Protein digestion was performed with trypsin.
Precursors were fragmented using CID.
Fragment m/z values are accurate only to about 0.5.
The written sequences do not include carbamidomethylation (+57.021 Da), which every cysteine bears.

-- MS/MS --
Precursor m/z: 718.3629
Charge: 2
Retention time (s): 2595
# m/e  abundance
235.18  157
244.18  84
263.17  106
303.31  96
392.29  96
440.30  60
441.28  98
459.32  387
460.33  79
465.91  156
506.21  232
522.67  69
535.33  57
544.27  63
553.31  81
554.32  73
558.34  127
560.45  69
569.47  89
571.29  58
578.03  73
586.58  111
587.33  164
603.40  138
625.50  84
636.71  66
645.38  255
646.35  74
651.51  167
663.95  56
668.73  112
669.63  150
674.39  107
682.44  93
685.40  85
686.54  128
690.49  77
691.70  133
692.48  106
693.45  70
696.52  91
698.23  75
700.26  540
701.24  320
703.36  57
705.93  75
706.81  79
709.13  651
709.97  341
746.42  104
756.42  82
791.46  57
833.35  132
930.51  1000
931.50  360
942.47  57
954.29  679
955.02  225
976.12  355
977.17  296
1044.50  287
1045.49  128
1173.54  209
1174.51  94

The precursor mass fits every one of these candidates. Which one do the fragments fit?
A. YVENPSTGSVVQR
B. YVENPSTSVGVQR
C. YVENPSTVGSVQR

Option B, YVENPSTSVGVQR. Totals of matched b and y ions: 17 for A, 20 for B and 17 for C.

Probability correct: 99%
Interpreted peaks:
a(2)+: 235.18
b(2)+: 263.17
y(2)+: 303.31
b(3)+: 392.29
y(4)-H2O+: 441.28
y(4)+: 459.32
y(4)+ 13C: 460.33
y(9)++: 465.91
b(4)+: 506.21
y(10)++: 522.67
y(5)+: 558.34
y(11)++: 587.33
b(5)+: 603.40
y(6)+: 645.38
y(6)+ 13C: 646.35
b(6)+: 690.49
precursor-H2O++: 709.13
y(7)+: 746.42
b(7)+: 791.46
y(8)+: 833.35
y(9)+: 930.51
y(9)+ 13C: 931.50
y(10)+: 1044.50
y(10)+ 13C: 1045.49
y(11)+: 1173.54
y(11)+ 13C: 1174.51